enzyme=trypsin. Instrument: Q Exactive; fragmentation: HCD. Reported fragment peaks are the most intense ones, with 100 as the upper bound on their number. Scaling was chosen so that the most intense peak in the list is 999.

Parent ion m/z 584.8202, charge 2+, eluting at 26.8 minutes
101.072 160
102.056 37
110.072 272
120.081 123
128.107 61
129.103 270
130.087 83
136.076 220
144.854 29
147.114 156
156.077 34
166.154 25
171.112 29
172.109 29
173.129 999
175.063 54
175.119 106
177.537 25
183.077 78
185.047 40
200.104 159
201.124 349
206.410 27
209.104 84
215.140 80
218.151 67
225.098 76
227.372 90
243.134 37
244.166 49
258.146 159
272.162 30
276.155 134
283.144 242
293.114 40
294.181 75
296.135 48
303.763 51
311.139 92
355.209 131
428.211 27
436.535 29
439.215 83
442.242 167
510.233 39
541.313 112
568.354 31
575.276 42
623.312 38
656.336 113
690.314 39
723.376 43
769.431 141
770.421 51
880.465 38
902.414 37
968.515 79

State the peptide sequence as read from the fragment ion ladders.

Precursor at m/z 584.8202 and 2+, hence neutral mass 1167.626 Da.

y series (read from the C-terminus; start 19.018, water plus a proton):
y1 147.114: +128.096 = K
y2 218.151: +71.037 = A
y3 355.209: +137.058 = H
y4 442.242: +87.033 = S
y5 541.313: +99.071 = V
y6 656.336: +115.023 = D
y7 769.431: +113.095 = L/I
y9 968.515: +199.084 = maybe A + Q; order not shown
Taking the last y ion from MH+ leaves 200.12 = maybe L/I + S, or T + V; order not shown

For the b series, read from the N-terminus and start from a proton (1.007):
b2 201.124: +200.117 = maybe L/I + S, or T + V; order not shown
b3 272.162: +71.038 = A

The complement of y 769.431 lies 128.05 from b 272.162: Q

These steps get as far as <gap 200.117>AQLDVSHAK, leaving the gaps open. I and L are not distinguished.

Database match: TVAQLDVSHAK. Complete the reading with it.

TV weighs 200.116, for the gap of 200.117.
Calculated mass 1167.625 Da; observed 1167.626 Da.

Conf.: 0.99
Fragment annotation: 101.07: immonium Q, 110.07: immonium H, 129.10: y1-H2O, 130.09: y1-NH3, 147.11: y1, 171.11: VA internal, 172.11: AQ-CO internal, 173.13: a2, 200.10: AQ internal, 201.12: b2, 209.10: HA internal, 218.15: y2, 225.10: SH internal, 244.17: a3, 272.16: b3, 296.14: SHA internal, 355.21: y3, 442.24: y4, 541.31: y5, 656.34: y6, 769.43: y7, 880.47: y8-NH3, 968.52: y9